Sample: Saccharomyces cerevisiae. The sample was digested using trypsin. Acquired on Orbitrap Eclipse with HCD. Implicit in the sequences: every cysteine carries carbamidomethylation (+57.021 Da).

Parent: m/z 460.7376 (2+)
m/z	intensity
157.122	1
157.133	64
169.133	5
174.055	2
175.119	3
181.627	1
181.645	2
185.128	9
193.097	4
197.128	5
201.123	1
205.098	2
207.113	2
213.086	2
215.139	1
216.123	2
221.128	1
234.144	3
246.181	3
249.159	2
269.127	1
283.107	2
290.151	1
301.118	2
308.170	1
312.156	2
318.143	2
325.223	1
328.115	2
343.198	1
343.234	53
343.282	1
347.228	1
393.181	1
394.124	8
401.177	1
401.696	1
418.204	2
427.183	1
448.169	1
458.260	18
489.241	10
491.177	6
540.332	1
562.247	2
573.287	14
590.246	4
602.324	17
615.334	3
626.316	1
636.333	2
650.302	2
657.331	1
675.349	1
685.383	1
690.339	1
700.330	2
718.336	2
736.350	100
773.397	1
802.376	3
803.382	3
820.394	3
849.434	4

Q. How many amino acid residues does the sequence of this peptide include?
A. A total of 8 residues.

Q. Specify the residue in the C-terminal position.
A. The residue is lysine (K).

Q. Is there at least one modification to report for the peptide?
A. No modification to report.

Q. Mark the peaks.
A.
- a2, 157.133
- internal-PV-CO, 169.133
- b2, 185.128
- internal-PV, 197.128
- internal-DP, 213.086
- y2, 246.181
- internal-DPV, 312.156
- y3-H2O, 325.223
- internal-DDP, 328.115
- y3, 343.234
- internal-YDD, 394.124
- internal-DDPV, 427.183
- y4, 458.260
- internal-YDDP, 491.177
- y5, 573.287
- y6-H2O, 718.336
- y6, 736.350
- y7, 849.434

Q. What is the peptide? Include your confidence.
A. AIYDDPVK
Confidence in the match: confident, 99%
Alternative assignments: none

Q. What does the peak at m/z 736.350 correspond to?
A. m/z 736.350 is due to y6, that is, the last 6 residues (YDDPVK), charge 1+.